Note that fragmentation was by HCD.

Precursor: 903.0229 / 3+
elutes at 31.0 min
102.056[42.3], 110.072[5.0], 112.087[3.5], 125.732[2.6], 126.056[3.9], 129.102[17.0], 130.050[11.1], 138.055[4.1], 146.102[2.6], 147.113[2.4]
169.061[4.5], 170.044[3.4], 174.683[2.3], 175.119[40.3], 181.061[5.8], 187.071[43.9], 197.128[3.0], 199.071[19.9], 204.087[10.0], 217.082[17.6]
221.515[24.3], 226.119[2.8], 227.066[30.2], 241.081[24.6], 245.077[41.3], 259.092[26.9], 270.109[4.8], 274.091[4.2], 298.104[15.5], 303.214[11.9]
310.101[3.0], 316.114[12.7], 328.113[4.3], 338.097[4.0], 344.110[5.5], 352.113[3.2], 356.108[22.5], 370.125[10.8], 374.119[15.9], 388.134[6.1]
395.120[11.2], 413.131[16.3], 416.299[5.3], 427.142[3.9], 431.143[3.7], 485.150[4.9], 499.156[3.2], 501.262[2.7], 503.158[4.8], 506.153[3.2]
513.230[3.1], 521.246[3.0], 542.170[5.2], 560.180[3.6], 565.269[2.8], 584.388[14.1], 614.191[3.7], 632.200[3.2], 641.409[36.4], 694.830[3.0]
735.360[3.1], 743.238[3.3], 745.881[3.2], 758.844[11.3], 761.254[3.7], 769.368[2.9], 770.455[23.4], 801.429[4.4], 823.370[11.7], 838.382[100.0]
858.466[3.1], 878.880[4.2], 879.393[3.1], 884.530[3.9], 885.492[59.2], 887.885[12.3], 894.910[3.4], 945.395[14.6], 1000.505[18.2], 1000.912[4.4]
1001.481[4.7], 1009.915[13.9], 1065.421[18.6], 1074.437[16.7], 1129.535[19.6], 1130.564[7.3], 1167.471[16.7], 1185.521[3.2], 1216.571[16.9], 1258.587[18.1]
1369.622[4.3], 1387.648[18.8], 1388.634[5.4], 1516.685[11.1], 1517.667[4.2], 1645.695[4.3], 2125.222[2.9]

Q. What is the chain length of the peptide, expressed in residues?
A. A total of 23 residues.

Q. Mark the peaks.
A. 175.119 is y1, 303.214 is y2, 416.299 is y3, 584.388 is y5, 641.409 is y6, 770.455 is y7, 885.492 is y8, 1000.505 is y9, 1129.535 is y10, 565.269 is y10^2, 1258.587 is y11, 1387.648 is y12, 1516.685 is y13, 758.844 is y13^2, 1645.695 is y14, 823.370 is y14^2, 887.885 is y15^2, 945.395 is y16^2, 1009.915 is y17^2, 1074.437 is y18^2, 1167.471 is y20^2, 245.077 is b2, 374.119 is b3, 431.143 is b4, 560.180 is b5, 1369.622 is y12-H2O, 878.880 is y15-H2O^2, 1000.912 is y17-H2O^2, 1065.421 is y18-H2O^2, 227.066 is b2-H2O, 356.108 is b3-H2O, 413.131 is b4-H2O, 542.170 is b5-H2O, 102.056 is a1, 217.082 is a2, 169.061 is int. EG-H2O, 187.071 is int. EG, 226.119 is int. GPA, 241.081 is int. EE-H2O, 259.092 is int. EE, 298.104 is int. EGE-H2O, 316.114 is int. EGE, 370.125 is int. EEE-H2O, 388.134 is int. EEE, 503.158 is int. EEED, 112.087 is imm(R-NH3)

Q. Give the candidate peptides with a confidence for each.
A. EDEGEEEDEEEEEEDDEGPALKR - 99%